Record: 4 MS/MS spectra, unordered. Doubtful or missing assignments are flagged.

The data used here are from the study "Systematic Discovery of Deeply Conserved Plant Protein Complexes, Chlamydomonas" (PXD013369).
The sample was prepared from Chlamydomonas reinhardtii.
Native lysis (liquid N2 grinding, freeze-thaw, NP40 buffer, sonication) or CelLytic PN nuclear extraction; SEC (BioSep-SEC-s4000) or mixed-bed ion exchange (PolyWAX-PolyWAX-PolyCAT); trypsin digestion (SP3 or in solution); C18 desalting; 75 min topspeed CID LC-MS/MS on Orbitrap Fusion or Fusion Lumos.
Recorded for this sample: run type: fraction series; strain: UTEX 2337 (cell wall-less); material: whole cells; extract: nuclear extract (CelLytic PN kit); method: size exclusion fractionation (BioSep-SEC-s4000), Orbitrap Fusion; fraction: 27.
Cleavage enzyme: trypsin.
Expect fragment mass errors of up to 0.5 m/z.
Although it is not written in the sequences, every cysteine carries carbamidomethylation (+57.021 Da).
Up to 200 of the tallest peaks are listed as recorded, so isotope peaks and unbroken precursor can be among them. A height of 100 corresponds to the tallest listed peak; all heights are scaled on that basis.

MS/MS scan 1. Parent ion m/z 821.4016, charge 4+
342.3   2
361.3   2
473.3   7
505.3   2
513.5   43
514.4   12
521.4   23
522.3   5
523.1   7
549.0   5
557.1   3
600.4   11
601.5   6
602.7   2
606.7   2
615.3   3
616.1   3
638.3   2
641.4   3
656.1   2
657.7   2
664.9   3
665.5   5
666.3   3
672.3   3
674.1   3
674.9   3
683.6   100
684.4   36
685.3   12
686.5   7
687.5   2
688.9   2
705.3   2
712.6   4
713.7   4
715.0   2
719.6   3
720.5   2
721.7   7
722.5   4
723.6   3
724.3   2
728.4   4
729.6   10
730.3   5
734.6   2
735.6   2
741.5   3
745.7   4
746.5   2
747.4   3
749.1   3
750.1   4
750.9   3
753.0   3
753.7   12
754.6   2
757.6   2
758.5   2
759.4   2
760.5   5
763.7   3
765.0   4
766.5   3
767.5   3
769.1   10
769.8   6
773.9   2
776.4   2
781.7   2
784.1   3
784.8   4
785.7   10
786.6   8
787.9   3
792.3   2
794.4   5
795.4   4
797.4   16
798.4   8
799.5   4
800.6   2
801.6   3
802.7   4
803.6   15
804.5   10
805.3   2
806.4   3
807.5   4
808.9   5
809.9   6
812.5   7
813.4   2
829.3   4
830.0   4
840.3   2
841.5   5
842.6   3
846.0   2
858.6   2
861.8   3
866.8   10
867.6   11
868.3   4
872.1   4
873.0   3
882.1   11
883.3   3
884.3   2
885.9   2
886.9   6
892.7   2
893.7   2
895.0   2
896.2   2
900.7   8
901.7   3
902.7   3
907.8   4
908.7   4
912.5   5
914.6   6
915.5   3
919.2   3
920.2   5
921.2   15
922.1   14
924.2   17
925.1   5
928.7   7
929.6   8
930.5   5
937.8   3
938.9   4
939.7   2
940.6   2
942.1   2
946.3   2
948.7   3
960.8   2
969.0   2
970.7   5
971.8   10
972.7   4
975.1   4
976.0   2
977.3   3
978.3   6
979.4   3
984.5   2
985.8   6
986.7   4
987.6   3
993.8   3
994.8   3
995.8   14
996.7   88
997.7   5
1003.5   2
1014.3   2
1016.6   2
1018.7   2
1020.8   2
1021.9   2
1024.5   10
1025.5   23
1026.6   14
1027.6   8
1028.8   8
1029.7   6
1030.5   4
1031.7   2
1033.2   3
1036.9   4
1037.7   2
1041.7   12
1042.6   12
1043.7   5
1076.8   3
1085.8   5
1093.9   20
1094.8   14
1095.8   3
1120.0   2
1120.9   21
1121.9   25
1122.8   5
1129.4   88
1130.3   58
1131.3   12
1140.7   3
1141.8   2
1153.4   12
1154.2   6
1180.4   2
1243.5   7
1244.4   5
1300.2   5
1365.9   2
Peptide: KVLNSVAM(ox)DGVVVIGEGEKDEAPMLYCGER at M+1, 0.65; alternatively KVLN(deam)SVAM(ox)DGVVVIGEGEKDEAPMLYCGER, 0.35
A deamidated peptide is hard to tell from a heavier isotope of the unmodified one.
Measured neutral mass: 3281.577 Da (M+1 peak)
Matched peaks under the best match:
  361.3 y3
  521.4 y4
  797.4 y6
  1025.5 y8
  513.5 y8^2+
  921.2 y16^2+
  641.4 b6
  971.8 b19^2+
  1093.9 b21^2+
  729.6 b21^3+
  1129.4 b22^2+
  785.7 b23^3+
  522.3 y4 13C
  798.4 y6 13C
  1026.6 y8 13C

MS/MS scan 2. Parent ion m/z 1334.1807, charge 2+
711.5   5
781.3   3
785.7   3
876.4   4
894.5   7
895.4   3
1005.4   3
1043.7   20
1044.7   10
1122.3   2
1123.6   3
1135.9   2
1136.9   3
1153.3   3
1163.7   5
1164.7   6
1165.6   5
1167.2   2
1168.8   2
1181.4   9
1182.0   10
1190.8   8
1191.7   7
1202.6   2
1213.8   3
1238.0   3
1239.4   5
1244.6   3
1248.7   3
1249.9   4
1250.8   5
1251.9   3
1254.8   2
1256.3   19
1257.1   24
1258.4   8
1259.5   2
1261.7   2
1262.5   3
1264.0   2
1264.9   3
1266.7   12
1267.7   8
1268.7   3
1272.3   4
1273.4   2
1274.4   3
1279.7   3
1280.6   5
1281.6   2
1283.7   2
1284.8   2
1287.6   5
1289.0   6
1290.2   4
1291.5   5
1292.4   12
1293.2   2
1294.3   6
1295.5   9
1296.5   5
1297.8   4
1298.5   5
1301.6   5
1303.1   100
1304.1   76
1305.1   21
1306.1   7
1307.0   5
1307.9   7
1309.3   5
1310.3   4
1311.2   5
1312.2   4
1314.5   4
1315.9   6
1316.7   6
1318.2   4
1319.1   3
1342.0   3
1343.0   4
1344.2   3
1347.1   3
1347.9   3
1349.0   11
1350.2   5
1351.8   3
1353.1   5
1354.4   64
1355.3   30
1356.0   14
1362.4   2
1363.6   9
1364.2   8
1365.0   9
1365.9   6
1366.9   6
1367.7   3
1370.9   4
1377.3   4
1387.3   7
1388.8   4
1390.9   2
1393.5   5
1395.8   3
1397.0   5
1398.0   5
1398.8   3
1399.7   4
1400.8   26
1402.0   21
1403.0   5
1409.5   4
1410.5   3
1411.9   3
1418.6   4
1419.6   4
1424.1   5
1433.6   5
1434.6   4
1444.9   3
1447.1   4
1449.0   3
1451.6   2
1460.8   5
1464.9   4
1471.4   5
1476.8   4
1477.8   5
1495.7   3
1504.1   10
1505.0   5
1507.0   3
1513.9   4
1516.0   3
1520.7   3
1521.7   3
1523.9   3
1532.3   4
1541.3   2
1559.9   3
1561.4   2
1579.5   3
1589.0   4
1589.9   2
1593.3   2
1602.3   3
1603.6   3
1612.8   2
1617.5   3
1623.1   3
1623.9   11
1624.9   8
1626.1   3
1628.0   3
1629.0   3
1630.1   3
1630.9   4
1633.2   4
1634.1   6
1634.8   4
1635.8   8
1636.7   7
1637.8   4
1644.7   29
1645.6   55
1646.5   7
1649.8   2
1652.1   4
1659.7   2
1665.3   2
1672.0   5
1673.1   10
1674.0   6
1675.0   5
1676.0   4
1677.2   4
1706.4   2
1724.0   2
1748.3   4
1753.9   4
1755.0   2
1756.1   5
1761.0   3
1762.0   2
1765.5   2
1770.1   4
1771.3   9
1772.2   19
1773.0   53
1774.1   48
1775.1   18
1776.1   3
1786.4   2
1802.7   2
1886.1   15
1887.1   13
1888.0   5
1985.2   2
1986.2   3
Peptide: FCSGVMVLPSGMPIFPGGFGPTGLLK at M+1, 0.35
Measured neutral mass: 2666.347 Da (M+1 peak)
Matched peaks:
  1043.7 y11
  1190.8 y12
  1400.8 y14
  1589.0 y16
  1773.0 y18
  1886.1 y19
  1985.2 y20
  894.5 b8
  1266.7 b12
  1476.8 b14
  1623.9 b15
  1513.9 y15-H2O
  1248.7 b12-H2O
  895.4 b8 13C
  1044.7 y11 13C
  1191.7 y12 13C
  1267.7 b12 13C
  1402.0 y14 13C
  1589.9 y16 13C
  1624.9 b15 13C
  1774.1 y18 13C
  1887.1 y19 13C
  1986.2 y20 13C

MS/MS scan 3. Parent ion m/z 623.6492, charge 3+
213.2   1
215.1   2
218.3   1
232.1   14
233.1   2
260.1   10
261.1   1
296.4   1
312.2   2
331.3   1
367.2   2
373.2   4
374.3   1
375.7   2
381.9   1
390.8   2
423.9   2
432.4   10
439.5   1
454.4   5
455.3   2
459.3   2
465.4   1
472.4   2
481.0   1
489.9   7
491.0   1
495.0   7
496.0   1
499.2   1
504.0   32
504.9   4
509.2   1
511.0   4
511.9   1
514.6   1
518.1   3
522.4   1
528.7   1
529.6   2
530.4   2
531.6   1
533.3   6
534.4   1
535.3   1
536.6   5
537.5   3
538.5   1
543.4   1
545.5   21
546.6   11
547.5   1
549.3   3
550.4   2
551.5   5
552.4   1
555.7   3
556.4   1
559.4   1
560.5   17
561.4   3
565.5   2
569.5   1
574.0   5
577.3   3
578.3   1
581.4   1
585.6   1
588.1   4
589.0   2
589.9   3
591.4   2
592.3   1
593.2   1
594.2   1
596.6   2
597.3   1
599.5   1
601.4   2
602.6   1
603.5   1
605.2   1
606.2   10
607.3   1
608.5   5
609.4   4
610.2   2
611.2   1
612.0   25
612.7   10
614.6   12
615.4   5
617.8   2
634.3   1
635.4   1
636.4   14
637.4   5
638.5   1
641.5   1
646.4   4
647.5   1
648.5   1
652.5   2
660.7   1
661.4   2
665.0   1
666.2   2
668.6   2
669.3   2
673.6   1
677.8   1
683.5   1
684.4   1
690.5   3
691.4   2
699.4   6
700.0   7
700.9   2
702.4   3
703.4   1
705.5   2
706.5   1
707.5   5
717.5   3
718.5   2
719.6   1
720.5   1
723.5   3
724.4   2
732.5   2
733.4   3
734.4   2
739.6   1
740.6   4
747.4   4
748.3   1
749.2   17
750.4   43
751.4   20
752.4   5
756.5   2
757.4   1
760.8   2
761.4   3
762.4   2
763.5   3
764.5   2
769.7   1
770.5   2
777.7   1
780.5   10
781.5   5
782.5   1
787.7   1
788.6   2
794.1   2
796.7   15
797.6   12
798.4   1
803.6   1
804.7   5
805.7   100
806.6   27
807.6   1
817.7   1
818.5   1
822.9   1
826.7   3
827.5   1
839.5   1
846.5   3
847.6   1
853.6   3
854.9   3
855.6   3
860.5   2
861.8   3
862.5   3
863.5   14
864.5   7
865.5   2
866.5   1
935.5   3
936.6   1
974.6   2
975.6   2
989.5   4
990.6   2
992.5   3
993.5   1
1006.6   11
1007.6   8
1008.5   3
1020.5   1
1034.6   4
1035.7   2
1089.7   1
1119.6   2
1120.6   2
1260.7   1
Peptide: CVLVHGGGPEINSW(diox)LAK, 0.85
Matched intensity: 47%
Bonds covered: 10 of 16
Taxon: Chlamydomonas reinhardtii
Measured neutral mass: 1867.926 Da
Residues the ladder does not order: C1-V2, H5-G7, W14-K17
Matched peaks:
  549.3 y4
  636.4 y5
  750.4 y6
  863.5 y7
  432.4 y7^2+
  992.5 y8
  545.5 y9^2+
  574.0 y10^2+
  699.4 y13^2+
  749.2 y14^2+
  805.7 y15^2+
  260.1 b2
  373.2 b3
  723.5 b7
  780.5 b8
  390.8 b8^2+
  1006.6 b10
  504.0 b10^2+
  560.5 b11^2+
  733.4 y6-NH3
  796.7 y15-H2O^2+
  232.1 a2
  374.3 b3 13C
  637.4 y5 13C
  734.4 y6-NH3 13C
  751.4 y6 13C
  781.5 b8 13C
  864.5 y7 13C
  993.5 y8 13C
  1007.6 b10 13C

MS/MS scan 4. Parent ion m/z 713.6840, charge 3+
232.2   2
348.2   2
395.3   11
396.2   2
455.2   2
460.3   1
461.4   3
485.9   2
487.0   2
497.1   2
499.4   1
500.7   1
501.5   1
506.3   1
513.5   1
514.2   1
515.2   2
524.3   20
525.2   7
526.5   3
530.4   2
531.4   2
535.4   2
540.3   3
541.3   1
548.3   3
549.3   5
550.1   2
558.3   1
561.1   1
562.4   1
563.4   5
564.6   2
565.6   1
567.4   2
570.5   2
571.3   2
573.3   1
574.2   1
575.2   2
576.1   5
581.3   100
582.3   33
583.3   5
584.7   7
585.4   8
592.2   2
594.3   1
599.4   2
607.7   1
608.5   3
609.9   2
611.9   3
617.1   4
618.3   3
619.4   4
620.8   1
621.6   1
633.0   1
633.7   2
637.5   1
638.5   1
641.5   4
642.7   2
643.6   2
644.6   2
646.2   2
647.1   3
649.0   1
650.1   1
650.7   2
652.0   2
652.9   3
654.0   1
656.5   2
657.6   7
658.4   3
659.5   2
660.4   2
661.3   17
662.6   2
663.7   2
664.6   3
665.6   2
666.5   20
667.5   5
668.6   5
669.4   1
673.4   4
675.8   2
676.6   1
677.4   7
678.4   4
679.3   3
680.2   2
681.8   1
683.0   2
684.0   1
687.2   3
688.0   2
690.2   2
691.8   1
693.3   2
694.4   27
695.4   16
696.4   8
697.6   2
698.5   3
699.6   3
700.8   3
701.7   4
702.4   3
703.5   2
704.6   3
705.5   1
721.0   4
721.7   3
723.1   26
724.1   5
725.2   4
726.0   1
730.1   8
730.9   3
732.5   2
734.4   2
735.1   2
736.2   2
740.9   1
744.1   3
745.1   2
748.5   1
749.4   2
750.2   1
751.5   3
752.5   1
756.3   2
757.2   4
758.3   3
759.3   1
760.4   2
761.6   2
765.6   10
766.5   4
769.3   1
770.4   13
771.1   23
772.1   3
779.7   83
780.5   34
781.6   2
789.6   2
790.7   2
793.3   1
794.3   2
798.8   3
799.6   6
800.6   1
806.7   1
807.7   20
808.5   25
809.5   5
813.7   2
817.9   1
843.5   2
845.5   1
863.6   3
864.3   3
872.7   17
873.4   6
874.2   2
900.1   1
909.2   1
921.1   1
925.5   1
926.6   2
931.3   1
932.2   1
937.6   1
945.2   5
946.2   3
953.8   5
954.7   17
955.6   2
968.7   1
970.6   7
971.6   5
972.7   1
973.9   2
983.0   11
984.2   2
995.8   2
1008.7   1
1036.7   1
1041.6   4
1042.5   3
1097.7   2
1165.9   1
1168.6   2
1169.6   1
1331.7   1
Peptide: GAAHESLVCTAAYILGEYGR at M+1, 0.99
Matched intensity: 48%
Bonds covered: 9 of 19
Taxon: Chlamydomonas reinhardtii
Measured neutral mass: 2138.030 Da (M+1 peak)
Residues the ladder does not order: G1-V8, C9-A11, Y13-I14
Matched peaks:
  232.2 y2
  395.3 y3
  524.3 y4
  581.3 y5
  694.4 y6
  970.6 y8
  1041.6 y9
  765.6 b8
  549.3 b11^2+
  1168.6 b12
  723.1 b14^2+
  779.7 b15^2+
  872.7 b17^2+
  983.0 b19^2+
  563.4 y5-H2O
  677.4 y6-NH3
  770.4 b15-H2O^2+
  666.5 b13^2+ or b7
  807.7 y7 or b16^2+
  396.2 y3 13C
  525.2 y4 13C
  582.3 y5 13C
  695.4 y6 13C
  766.5 b8 13C
  971.6 y8 13C
  1042.5 y9 13C
  1169.6 b12 13C